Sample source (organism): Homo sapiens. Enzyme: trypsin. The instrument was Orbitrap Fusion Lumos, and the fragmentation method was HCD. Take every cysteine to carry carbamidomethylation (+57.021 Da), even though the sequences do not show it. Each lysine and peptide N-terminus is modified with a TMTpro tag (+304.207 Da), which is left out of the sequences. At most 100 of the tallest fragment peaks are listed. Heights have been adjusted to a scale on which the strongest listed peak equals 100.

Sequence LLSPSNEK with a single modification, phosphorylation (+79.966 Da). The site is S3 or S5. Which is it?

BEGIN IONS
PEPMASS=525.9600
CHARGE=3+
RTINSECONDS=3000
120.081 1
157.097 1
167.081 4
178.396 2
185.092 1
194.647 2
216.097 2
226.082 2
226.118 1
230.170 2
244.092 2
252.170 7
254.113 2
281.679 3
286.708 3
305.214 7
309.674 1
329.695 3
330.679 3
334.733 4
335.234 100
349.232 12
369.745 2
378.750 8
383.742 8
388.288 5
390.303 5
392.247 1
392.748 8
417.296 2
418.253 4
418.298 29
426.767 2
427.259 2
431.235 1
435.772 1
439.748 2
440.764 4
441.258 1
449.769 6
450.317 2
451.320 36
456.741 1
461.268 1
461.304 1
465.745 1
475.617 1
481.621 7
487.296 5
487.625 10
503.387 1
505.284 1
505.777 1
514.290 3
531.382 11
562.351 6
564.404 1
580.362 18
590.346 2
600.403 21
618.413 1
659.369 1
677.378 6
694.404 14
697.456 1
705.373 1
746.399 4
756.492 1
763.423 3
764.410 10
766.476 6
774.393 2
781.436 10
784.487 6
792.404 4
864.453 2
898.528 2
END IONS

Ion evidence (y5^2+ at 439.748 and y4 at 781.436) fits S3, not S5. Assigned site S3: LLS(ph)PSNEK.

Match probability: 99%
What each peak is:
157.10: int. PS-CO
167.08: int. PS-H2O
185.09: int. PS
216.10: int. NE-CO
226.08: int. NE-H2O
244.09: int. NE
281.68: y2-H2O^2+
305.21: tag ion
390.30: a1
418.30: b1
431.24: y5-NH3^2+
439.75: y5^2+
451.32: y1
503.39: a2
531.38: b2
562.35: y2-H2O
580.36: y2
600.40: b3-H3PO4
677.38: y3-NH3
694.40: y3
697.46: b4-H3PO4
763.42: y4-H2O
764.41: y4-NH3
781.44: y4
784.49: b5-H3PO4
864.45: b5-H2O
898.53: b6-H3PO4